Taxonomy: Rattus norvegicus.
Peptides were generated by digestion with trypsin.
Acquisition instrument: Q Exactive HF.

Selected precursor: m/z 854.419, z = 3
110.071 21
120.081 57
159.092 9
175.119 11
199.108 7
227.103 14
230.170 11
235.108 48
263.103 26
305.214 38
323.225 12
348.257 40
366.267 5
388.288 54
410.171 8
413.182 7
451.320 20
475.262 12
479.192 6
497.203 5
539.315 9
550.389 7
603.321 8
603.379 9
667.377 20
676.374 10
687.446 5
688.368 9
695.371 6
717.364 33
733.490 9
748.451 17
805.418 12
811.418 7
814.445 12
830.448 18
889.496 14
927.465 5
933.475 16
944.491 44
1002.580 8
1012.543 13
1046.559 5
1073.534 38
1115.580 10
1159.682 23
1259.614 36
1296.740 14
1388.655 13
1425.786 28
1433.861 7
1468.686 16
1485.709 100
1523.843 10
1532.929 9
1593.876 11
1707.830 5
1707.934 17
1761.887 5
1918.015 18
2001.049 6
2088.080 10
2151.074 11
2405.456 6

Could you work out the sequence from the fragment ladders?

The neutral mass is 2560.235 Da for the 3+ precursor at m/z 854.419.

y ladder, starting at 19.018 for water plus a proton, read from the C-terminus:
y1 175.119: +156.101 = R
y ion 475.262: +300.143 = unidentified residues
y ion 603.321: +128.059 = Q
y ion 717.364: +114.043 = N
y ion 830.448: +113.084 = L/I
y ion 944.491: +114.043 = N
y ion 1073.534: +129.043 = E
y ion 1259.614: +186.080 = W
y ion 1388.655: +129.041 = E
y ion 1485.709: +97.054 = P
y ion 1918.015: +432.306 = K(+304.21)
The last y ion falls 643.23 short of MH+, which corresponds to unidentified residues

b fragments, read from the N-terminus, starting with one proton (1.007):
b2 263.103: +262.096 = maybe D + F, or M + M; order not shown
b3 410.171: +147.068 = F
b4 497.203: +87.032 = S

Between the cleavages of b 497.203 and y 1918.015, by the precursor mass: 147.03 = M(+15.99)

Partial sequence: <262.096>FSM(+15.99)K(+304.21)PEWENLNQ<300.143>R. L is written for L/I.

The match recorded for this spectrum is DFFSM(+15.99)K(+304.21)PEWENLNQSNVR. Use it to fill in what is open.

The gap of 262.096 is DF, calculated 262.095.
The gap of 300.143 is SNV, calculated 300.143.
Total: 2560.234 Da calculated, 2560.235 Da from the precursor.

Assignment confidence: 0.99
Interpreted peaks: 120.081 F immonium, 159.092 W immonium, 175.119 y1, 199.108 int PE-CO, 227.103 int PE, 235.108 a2, 263.103 b2, 305.214 tag ion, 410.171 b3, 413.182 int PEW, 475.262 y4, 479.192 b4-H2O, 497.203 b4, 603.321 y5, 667.377 int SM(+15.99)K(+304.21), 717.364 y6, 814.445 int FSM(+15.99)K(+304.21), 830.448 y7, 927.465 y8-NH3, 944.491 y8, 1012.543 b6-CH4SO, 1073.534 y9, 1259.614 y10, 1388.655 y11, 1468.686 y12-NH3, 1485.709 y12, 1918.015 y13, 2001.049 y14-CH4SO, 2088.080 y15-CH4SO